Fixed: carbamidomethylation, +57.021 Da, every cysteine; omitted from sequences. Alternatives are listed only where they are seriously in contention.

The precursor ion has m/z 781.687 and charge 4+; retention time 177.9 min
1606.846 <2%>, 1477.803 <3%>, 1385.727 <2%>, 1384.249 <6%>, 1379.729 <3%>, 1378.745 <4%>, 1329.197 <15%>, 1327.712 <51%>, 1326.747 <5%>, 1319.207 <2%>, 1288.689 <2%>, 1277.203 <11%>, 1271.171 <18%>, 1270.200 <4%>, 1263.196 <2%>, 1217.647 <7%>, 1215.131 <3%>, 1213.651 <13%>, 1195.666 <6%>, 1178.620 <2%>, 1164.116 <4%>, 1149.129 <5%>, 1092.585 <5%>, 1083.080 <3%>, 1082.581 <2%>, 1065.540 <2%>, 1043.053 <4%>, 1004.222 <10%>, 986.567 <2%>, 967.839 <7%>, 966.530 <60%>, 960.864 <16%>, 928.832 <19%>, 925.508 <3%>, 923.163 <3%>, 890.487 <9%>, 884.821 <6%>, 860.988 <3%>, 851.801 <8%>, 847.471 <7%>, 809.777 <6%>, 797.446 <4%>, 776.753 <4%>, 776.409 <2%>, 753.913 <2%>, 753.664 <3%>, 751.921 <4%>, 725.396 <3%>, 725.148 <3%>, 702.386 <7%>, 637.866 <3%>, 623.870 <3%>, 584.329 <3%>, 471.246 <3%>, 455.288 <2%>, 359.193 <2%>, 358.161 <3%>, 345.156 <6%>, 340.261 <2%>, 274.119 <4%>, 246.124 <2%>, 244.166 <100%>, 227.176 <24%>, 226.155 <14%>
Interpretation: IILDELVQRGHEVTVLRPSAYYVLDPK 99%
Mods: none; Formula: C143H231N37O41; Monoisotopic mass: 3122.7128 Da; Bonds covered: 16 of 26; Stretches of unproven order: Q8-H11, T14-R17, P18-Y21, P26-K27
Identified fragments:
y2: 244.166
y3: 359.193
y15(2+): 860.988
y16(2+): 925.508
y20(3+): 776.753
y21(3+): 809.777
y22(3+): 847.471
y23(3+): 890.487
y24(3+): 928.832
y25(3+): 966.530
y25(4+): 725.148
y26(3+): 1004.222
b2: 227.176
b3: 340.261
b4: 455.288
b5: 584.329
b11(2+): 637.866
b12(2+): 702.386
b13(2+): 751.921
b17(2+): 986.567
b21(2+): 1195.666
b21(3+): 797.446
b22(2+): 1277.203
b22(3+): 851.801
b23(3+): 884.821
b25(3+): 960.864
y2-H2O: 226.155
internal LDE: 358.161
internal ILDE: 471.246
y25(4+)+i: 725.396

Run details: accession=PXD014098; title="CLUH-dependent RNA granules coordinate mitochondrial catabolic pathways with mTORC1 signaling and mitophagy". The sample is from Mus musculus. Sample conditions: material: primary hepatocytes; genotype: liver-specific Cluh knockout. Protease used: trypsin. Spectra from Q Exactive, fragmentation method HCD.